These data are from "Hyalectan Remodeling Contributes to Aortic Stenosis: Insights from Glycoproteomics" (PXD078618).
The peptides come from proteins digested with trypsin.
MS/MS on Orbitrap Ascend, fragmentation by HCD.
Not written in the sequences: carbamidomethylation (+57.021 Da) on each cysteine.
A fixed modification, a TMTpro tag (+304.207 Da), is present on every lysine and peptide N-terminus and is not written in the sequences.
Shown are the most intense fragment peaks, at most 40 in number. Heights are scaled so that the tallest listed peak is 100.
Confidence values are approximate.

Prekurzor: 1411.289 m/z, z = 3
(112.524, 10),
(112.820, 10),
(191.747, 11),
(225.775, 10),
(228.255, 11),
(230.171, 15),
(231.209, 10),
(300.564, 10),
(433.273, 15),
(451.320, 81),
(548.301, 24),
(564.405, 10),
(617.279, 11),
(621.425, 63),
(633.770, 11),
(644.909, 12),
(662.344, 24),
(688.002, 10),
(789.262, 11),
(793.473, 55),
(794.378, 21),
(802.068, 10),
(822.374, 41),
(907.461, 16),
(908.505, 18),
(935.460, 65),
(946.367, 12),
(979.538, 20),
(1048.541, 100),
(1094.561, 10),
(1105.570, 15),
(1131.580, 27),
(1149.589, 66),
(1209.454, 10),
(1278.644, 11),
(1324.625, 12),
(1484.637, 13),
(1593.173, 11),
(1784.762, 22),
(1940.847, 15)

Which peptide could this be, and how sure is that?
{"QDNCLLTPNSGQEDADNDGVGDQCDDDADGDGIK": "99%"}

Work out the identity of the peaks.
b1: 433.273
y1: 451.320
b2: 548.301
y2: 564.405
y3: 621.425
b3: 662.344
y5: 793.473
a4: 794.378
b4: 822.374
a5: 907.461
y6: 908.505
b5: 935.460
y7: 979.538
b6: 1048.541
y8: 1094.561
b7-H2O: 1131.580
b7: 1149.589
y10: 1324.625
y11: 1484.637
y14: 1784.762
y16: 1940.847

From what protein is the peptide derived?
Thrombospondin-3 (THBS3, P49746), residues 480 to 513.